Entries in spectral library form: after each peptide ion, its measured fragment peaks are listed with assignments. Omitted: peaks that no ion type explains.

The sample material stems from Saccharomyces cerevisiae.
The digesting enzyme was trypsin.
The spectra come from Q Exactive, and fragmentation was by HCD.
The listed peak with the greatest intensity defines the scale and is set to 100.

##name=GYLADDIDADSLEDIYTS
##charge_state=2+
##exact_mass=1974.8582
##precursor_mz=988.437
mass=136.08 h=100 ann=Y immonium
mass=189.09 h=24 ann=y2-H2O
mass=193.10 h=11 ann=a2
mass=201.12 h=12 ann=int SL
mass=207.10 h=68 ann=y2
mass=221.09 h=42 ann=b2
mass=229.12 h=9 ann=int DI
mass=237.12 h=40 ann=int YT-CO
mass=265.12 h=77 ann=int YT
mass=334.17 h=44 ann=b3
mass=352.15 h=12 ann=y3-H2O
mass=358.16 h=11 ann=int LED
mass=370.16 h=19 ann=y3
mass=405.21 h=11 ann=b4
mass=415.18 h=14 ann=int LADD
mass=445.19 h=11 ann=int DSLE
mass=520.24 h=11 ann=b5
mass=617.25 h=10 ann=b6-H2O
mass=635.27 h=12 ann=b6
mass=748.35 h=20 ann=b7
mass=1049.44 h=8 ann=b10
mass=1136.48 h=8 ann=b11
mass=1493.63 h=26 ann=b14
Match confidence: very strong

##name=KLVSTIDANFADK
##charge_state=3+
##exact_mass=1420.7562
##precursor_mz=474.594
mass=120.08 h=54 ann=F immonium
mass=129.10 h=90 ann=y1-H2O
mass=130.09 h=20 ann=y1-NH3
mass=147.11 h=71 ann=y1
mass=262.14 h=60 ann=y2
mass=333.18 h=22 ann=y3
mass=410.28 h=14 ann=b4-H2O
mass=480.25 h=38 ann=y4
mass=511.33 h=18 ann=b5-H2O
mass=529.34 h=100 ann=b5
mass=594.29 h=45 ann=y5
mass=780.35 h=97 ann=y7
Match confidence: very strong

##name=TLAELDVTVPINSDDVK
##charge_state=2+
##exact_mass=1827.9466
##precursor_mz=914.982
mass=147.11 h=6 ann=y1
mass=187.14 h=6 ann=a2
mass=215.14 h=13 ann=b2
mass=229.12 h=6 ann=int LD
mass=286.18 h=9 ann=b3
mass=415.22 h=9 ann=b4
mass=642.27 h=12 ann=int PINSDD
mass=887.45 h=100 ann=y8
mass=986.51 h=12 ann=y9
mass=1087.56 h=39 ann=y10
mass=1186.64 h=8 ann=y11
mass=1301.66 h=12 ann=y12
Match confidence: very strong